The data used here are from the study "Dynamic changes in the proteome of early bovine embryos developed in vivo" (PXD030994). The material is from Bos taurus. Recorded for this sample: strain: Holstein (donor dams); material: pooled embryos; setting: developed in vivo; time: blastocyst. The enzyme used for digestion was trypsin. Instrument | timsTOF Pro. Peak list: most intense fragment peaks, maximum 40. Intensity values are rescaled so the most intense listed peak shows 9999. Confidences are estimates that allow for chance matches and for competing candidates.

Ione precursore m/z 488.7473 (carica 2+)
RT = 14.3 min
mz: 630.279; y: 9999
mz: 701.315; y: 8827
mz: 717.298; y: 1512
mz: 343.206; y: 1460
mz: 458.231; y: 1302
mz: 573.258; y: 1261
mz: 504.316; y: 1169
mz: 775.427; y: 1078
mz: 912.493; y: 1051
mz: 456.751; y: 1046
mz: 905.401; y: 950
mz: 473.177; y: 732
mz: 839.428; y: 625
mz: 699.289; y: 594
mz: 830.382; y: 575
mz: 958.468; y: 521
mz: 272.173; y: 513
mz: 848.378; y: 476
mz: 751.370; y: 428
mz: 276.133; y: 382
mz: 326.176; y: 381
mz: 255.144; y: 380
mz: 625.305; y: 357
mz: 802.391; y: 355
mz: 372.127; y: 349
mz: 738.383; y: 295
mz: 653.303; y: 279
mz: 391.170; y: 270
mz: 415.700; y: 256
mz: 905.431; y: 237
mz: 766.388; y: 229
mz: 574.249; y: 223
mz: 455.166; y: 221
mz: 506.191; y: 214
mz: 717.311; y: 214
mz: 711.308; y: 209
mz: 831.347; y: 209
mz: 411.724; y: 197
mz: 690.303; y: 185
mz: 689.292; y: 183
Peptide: HSM[Oxidation]TPFLK
Reliability: confident, 99%
PTMs: oxidation on M3
Mass error: -4.9 ppm
From protein: Asparagine synthetase [glutamine-hydrolyzing] (ASNS, Q1LZA3)
Position in protein: 169-176
Organism: Bos taurus
Order taken from the database: S2-M3, P5-F6
Ion assignments:
- 372.127: b3
- 415.700: b7²⁺
- 455.166: b4-H2O
- 456.751: prec-CH4SO²⁺
- 473.177: b4
- 504.316: y4
- 653.303: b6-CH4SO
- 699.289: b6-H2O
- 717.298: b6
- 766.388: b7-CH4SO
- 775.427: y7-CH4SO
- 802.391: a7
- 830.382: b7
- 839.428: y7